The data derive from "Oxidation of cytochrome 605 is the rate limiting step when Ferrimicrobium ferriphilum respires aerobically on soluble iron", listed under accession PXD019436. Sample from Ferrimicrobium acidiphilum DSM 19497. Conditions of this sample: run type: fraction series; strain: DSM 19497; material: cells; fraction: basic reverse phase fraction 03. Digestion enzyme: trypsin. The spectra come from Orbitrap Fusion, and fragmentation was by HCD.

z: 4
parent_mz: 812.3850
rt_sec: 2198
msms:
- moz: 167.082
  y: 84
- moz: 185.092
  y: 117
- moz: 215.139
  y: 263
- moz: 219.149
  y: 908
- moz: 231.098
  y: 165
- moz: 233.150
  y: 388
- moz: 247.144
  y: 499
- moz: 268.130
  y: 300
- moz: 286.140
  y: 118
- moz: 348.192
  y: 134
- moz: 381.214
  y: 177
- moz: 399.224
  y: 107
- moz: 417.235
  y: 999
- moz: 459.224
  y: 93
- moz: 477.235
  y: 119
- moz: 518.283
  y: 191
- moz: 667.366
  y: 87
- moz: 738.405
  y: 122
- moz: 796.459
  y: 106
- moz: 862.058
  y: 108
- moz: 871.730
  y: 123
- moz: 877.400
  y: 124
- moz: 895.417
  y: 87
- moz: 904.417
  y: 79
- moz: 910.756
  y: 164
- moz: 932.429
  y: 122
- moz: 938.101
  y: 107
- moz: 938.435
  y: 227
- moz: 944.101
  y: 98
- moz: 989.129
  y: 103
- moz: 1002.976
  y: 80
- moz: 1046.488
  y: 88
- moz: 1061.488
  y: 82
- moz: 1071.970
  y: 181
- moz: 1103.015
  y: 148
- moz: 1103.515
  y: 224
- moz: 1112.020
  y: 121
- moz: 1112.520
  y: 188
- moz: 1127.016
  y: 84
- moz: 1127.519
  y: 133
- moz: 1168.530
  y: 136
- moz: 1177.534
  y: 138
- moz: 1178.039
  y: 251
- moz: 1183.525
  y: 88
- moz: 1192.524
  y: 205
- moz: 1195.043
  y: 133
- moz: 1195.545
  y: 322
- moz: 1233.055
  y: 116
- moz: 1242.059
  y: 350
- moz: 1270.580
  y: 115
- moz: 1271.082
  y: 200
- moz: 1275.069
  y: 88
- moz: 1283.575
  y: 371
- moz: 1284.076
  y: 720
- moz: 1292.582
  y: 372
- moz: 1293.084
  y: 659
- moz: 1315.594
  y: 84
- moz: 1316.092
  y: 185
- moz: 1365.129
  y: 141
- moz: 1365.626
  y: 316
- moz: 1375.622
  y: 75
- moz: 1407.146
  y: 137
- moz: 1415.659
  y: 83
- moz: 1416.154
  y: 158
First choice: FVTEMNSYAQSLGLHHTHYGDPSGVTPSTL
Estimated confidence: probable
Theoretical neutral mass: 3245.5088 Da
Error: +0.7 ppm
Backbone bonds with an ion: 8 of 29
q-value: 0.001
Organism: Ferrimicrobium acidiphilum
Precursor neutral mass: 3245.511 Da
Ion assignments: 215.139: y2-H2O | 219.149: a2 | 233.150: y2 | 247.144: b2 | 268.130: int. TPS-H2O | 286.140: int. TPS | 348.192: b3 | 399.224: y4-H2O | 417.235: y4 | 459.224: b4-H2O | 477.235: b4 | 518.283: y5 | 877.400: b24+++ | 944.101: b26+++ | 1195.043: b21++ | 1195.545: b21++ M+1 | 1315.594: b24++ | 1316.092: b24++ M+1 | 1365.129: b25++ | 1365.626: b25++ M+1 | 1407.146: b26-NH3++ | 1415.659: b26++ | 1416.154: b26++ M+1